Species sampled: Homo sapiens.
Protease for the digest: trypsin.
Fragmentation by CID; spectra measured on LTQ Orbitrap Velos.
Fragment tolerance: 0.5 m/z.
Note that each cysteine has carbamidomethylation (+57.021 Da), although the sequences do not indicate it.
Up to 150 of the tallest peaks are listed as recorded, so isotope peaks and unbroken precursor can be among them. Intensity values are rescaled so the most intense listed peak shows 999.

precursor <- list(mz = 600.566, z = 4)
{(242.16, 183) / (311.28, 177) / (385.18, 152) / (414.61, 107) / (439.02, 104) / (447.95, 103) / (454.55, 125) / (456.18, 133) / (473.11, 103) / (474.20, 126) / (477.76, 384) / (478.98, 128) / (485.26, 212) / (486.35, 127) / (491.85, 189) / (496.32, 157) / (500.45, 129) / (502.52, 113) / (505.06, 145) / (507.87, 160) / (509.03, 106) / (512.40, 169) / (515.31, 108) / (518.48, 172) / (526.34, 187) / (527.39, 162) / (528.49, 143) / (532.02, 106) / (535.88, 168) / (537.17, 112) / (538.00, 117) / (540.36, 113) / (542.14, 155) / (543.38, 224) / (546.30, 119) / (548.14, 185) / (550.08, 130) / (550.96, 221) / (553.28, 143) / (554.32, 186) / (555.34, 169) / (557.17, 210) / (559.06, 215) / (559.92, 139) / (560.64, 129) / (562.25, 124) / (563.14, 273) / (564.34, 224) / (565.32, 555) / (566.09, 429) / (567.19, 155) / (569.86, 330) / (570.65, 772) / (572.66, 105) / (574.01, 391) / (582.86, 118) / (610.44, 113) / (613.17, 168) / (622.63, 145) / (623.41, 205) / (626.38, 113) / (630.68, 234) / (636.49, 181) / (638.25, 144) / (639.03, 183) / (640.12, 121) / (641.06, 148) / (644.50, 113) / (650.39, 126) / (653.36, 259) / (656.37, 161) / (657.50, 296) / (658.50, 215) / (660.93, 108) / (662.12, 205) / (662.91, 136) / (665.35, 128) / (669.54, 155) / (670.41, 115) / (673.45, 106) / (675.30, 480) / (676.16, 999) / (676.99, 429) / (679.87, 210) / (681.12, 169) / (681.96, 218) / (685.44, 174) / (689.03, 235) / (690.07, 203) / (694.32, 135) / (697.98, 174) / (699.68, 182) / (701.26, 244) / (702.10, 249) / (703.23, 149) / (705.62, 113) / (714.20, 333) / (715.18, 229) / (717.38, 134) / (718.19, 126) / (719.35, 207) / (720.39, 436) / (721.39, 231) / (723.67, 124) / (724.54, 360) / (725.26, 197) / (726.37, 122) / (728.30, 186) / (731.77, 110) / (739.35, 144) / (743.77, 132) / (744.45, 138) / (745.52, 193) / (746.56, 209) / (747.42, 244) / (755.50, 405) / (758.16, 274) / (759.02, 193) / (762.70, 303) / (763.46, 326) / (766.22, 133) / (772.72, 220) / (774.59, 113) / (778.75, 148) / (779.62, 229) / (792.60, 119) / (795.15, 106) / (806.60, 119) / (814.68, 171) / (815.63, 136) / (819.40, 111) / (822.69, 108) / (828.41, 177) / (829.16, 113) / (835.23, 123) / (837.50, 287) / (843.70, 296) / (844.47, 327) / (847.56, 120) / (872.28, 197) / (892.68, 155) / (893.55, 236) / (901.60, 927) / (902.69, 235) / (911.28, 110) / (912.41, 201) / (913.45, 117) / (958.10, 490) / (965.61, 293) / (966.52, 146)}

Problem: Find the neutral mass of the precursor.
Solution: 2398.235 Da, i.e. (m/z − 1.00728) × 4.

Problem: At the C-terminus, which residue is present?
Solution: That is lysine (K).

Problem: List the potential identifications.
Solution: LDGAQLDGDLSLADK[+8.0142]DVTAK[+8.0142]DSK[+8.0142]
Assignment confidence: 99%

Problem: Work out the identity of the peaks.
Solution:
| m/z | ion |
|---|---|
| 242.16 | y2 |
| 665.35 | y6 |
| 758.16 | y14^2+ |
| 901.60 | y17^2+ |
| 958.10 | y18^2+ |
| 724.54 | y21^3+ |
| 485.26 | b5 |
| 720.39 | b21^3+ |

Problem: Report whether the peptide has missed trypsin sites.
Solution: No.

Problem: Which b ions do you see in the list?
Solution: b5 and b21.